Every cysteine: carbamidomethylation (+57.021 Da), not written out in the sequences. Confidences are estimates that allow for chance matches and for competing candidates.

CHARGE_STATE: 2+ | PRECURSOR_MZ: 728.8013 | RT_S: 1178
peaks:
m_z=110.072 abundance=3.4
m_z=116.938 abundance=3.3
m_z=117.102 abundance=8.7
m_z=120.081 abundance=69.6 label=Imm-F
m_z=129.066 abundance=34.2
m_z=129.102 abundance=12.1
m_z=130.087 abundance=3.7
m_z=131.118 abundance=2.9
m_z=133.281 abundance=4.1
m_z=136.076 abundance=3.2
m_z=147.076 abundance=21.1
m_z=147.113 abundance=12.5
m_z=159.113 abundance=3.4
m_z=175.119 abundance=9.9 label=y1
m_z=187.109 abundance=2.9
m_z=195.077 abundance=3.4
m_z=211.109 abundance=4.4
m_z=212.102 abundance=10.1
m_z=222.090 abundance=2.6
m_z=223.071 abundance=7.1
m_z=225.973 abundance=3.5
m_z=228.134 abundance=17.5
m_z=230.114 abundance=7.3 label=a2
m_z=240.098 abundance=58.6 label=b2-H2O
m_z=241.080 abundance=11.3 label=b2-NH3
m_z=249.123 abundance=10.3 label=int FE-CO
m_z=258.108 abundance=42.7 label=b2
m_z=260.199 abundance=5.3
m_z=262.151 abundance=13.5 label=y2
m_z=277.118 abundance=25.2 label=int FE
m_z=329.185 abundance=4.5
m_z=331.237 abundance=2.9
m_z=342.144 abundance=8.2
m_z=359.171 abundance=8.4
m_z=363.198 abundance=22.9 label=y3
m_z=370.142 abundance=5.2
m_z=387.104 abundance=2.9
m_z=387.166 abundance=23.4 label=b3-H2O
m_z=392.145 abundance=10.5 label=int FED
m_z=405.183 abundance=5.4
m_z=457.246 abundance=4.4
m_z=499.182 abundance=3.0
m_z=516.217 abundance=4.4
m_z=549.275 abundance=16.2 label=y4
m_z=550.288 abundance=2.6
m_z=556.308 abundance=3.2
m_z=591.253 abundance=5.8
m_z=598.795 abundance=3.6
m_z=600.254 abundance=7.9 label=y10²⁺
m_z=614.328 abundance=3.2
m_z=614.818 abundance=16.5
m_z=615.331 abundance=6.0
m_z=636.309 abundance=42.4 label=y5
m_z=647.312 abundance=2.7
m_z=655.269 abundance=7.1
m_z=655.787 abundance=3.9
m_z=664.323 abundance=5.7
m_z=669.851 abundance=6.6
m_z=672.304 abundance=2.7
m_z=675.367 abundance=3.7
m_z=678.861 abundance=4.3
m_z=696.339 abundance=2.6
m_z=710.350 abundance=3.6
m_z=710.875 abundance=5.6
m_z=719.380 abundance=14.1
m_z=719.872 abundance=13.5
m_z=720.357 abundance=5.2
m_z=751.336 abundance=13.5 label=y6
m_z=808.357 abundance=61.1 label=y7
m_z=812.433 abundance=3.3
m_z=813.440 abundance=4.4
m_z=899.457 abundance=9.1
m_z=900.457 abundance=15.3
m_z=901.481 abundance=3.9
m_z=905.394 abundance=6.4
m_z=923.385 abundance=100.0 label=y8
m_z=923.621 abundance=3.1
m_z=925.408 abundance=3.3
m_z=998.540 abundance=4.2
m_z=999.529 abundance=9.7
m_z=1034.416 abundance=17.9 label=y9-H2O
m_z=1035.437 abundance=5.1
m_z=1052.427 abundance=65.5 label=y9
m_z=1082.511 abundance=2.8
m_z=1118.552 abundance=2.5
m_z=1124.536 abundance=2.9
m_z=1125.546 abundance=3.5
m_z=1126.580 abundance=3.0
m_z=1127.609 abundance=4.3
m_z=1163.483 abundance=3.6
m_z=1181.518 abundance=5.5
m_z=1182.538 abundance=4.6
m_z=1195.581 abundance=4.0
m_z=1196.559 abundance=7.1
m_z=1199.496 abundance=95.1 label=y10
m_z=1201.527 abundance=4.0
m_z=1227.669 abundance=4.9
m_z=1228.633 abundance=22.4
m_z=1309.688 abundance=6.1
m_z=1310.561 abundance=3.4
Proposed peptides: {"EQFEDGDSWTSR": 0.99}
Mods: none | Chemical formula: C61H85N17O25 | Share of listed intensity explained: 59% | Backbone bonds with an ion: 10 of 11 | Measured neutral mass: 1455.588 Da | Residues the ladder does not order: E1-Q2

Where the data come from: The sample was prepared from Scophthalmus maximus. Digest: trypsin. Instrument: Q Exactive HF, HCD.